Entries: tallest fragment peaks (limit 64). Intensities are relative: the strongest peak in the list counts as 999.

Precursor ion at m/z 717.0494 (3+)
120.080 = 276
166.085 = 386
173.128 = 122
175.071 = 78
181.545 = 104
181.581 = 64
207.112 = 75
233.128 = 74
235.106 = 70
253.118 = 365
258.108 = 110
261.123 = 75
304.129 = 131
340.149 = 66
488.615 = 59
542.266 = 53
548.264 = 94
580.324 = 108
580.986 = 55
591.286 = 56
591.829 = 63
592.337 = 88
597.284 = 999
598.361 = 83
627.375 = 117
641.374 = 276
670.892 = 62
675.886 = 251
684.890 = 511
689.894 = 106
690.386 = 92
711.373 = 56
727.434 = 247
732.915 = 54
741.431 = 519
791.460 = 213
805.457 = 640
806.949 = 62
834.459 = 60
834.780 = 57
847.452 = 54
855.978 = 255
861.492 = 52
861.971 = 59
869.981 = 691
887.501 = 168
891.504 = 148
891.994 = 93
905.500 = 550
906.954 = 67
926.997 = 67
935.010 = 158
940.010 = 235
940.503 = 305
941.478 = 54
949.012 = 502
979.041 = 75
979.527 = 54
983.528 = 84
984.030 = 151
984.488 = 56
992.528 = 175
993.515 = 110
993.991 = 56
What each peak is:
  166.085 y1
  253.118 y2
  340.149 y3
  598.361 b5
  641.374 b11 2+
  684.890 b12 2+
  741.431 b13 2+
  805.457 b14 2+
  869.981 b15 2+
  905.500 b16 2+
  949.012 b17 2+
  992.528 b18 2+
  235.106 y2-H2O
  675.886 b12-H2O 2+
  732.915 b13-NH3 2+
  940.010 b17-H2O 2+
  940.503 b17-NH3 2+
  983.528 b18-H2O 2+
  984.030 b18-NH3 2+
  711.373 parent-NH3 3+
  175.071 internal SS
  258.108 internal QE
  120.080 immonium F
ID: RQLSLPRFPSVSLQEASSF
Match confidence: firm, 99%
Other possibilities: none found
Modifications: none | Molecular formula: C96H153N27O29 | Theoretical neutral mass: 2148.1328 Da | Precursor mass error: -3.0 ppm | Bond coverage: 9 of 18 | Taxon: Homo sapiens | Measured neutral mass: 2148.126 Da | Order taken from the database: R1-L5, P6-V11

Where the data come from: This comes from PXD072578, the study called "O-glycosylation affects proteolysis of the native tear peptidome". The biological source of the sample is Homo sapiens. Sample conditions: material: tear fluid; extract: endogenous peptides (10 kDa filtrate). The peptides went into the measurement without being digested by a protease. MS/MS on Orbitrap Eclipse, fragmentation by HCD.